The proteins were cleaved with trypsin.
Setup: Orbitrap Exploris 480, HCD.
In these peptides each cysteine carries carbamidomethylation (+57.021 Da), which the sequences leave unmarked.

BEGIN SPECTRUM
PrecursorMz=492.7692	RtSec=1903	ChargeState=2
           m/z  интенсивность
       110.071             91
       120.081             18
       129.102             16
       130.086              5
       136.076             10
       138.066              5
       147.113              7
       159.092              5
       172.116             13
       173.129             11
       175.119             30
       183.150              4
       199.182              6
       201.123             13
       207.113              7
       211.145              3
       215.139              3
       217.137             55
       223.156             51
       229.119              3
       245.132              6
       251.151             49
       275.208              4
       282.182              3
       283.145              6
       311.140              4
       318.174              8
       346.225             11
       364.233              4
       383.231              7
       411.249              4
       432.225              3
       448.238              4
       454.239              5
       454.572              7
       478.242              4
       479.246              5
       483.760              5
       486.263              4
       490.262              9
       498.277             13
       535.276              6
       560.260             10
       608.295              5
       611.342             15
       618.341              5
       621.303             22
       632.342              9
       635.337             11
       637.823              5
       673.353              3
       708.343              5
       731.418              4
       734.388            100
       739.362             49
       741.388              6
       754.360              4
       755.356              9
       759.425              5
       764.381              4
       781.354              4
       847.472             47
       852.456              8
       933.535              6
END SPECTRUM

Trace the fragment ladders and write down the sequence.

A precursor at m/z 492.7692 with charge 2+ means a neutral mass of 983.524 Da.

y ions in order from the C-terminus, measured from water plus a proton (19.018):
y1 175.119: +156.101 = R
y 490.262: +315.143 = a gap, not read here
y 621.303: +131.041 = M
y 734.388: +113.085 = L/I
y 847.472: +113.084 = L/I
Between the last y ion and the whole peptide (MH+): 137.06 = H

Take a proton (1.007) as the start and read the b series from the N-terminus:
b2 251.151: +250.144 = a gap consistent with H + L/I
b3 364.233: +113.082 = L/I

Partial sequence: HLLM[315.143]R. Any L could be I.

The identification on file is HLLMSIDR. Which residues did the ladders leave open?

315.143: SID, 315.143 by calculation
Peptide mass: 983.522 Da (calculated).

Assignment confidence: 99%
Peak assignments: 110.071 H immonium; 173.129 internal SI-CO; 175.119 y1; 201.123 internal SI; 217.137 internal LM-CO; 223.156 a2; 229.119 internal ID; 245.132 internal LM; 251.151 b2; 346.225 b3-H2O; 364.233 b3; 483.760 p-H2O 2+; 490.262 y4; 621.303 y5; 734.388 y6; 847.472 y7